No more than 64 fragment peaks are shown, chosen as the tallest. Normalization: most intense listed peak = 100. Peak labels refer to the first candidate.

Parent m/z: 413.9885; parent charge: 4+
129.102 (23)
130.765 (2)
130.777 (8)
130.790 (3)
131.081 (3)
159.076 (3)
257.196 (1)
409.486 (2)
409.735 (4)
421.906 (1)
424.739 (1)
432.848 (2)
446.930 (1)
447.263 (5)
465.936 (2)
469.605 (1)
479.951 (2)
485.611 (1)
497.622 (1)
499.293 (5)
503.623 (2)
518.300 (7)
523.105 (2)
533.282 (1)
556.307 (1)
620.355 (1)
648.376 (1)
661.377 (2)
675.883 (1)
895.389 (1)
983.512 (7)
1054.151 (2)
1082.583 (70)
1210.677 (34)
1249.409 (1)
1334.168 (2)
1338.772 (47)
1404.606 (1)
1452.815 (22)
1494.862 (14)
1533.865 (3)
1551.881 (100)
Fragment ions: y7++ 424.739; y9 1082.583; y10 1210.677; y11 1338.772; y11+++ 446.930; y12+++ 479.951; y13 1494.862; y14 1551.881; b2 159.076; y9-NH3++ 533.282; y11-NH3++ 661.377; y14-H2O 1533.865; a2 131.081; prec-H2O++++ 409.486; prec-NH3++++ 409.735; KK internal 257.196
Interpretation: TGGVKKPHRYRPGTV
Assignment confidence: near certain, 99%
Modifications: none | Molecular formula: C73H121N25O19 | Precursor error: -1.3 ppm | Explained intensity: 73% | Cleavages seen: 7 of 14 | Observed mass: 1651.925 Da | Residues whose order the peaks leave open: P7-H8, R9-V15

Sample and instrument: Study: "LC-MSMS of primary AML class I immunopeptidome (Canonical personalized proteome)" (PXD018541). Taxonomy: Homo sapiens. Recorded for this sample: material: leukemic blasts; clinical group: acute myeloid leukemia; extract: MHC class I peptides. The workflow contained no protease digestion step. Spectra from Q Exactive HF.